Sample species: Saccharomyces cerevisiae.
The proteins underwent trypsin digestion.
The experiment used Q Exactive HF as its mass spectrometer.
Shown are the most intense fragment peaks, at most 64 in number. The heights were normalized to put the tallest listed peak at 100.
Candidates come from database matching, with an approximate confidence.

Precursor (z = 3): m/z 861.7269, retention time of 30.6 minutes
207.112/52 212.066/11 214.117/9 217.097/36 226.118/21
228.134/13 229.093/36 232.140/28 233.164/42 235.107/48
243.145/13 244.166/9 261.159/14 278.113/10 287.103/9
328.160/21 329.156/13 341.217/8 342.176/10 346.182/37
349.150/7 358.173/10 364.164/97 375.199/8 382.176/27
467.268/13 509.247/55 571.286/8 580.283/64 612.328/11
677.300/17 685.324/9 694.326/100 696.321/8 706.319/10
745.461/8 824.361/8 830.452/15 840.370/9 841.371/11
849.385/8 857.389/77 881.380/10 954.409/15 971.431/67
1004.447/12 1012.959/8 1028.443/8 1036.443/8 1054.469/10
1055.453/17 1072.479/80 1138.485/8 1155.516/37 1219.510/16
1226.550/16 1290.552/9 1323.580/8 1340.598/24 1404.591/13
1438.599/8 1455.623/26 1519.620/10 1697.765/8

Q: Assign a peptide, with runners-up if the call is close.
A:
1) FSFINNVNKDNAM(ox)TNYNAYNGR - 99%

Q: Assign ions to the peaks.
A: 207.112 = a2; 214.117 = int. NV; 217.097 = b2-H2O; 228.134 = int. IN; 229.093 = int. NN; 232.140 = y2; 233.164 = int. FI-CO; 235.107 = b2; 243.145 = int. NK; 261.159 = int. FI; 278.113 = int. NY; 328.160 = int. NNV; 329.156 = y3-NH3; 342.176 = int. INN; 346.182 = y3; 349.150 = int. YNA; 358.173 = int. NKD; 364.164 = b3-H2O; 375.199 = int. FIN; 382.176 = b3; 509.247 = y4; 580.283 = y5; 677.300 = y6-NH3; 694.326 = y6; 706.319 = b6-NH3; 824.361 = y14²⁺; 849.385 = y15-CH4SO²⁺; 857.389 = y7; 881.380 = y15²⁺; 954.409 = y8-NH3; 971.431 = y8; 1036.443 = y18-NH3²⁺; 1054.469 = y9-H2O; 1055.453 = y9-NH3; 1072.479 = y9; 1155.516 = y10-CH4SO; 1219.510 = y10; 1226.550 = y11-CH4SO; 1290.552 = y11; 1340.598 = y12-CH4SO; 1404.591 = y12; 1455.623 = y13-CH4SO; 1519.620 = y13; 1697.765 = y15-CH4SO

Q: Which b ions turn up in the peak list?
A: b2 and b3.

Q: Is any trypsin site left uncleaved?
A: 1; cleavage was missed after K9.

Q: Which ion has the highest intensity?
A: m/z 694.326: y6, the last 6 residues (NAYNGR), charge 1+.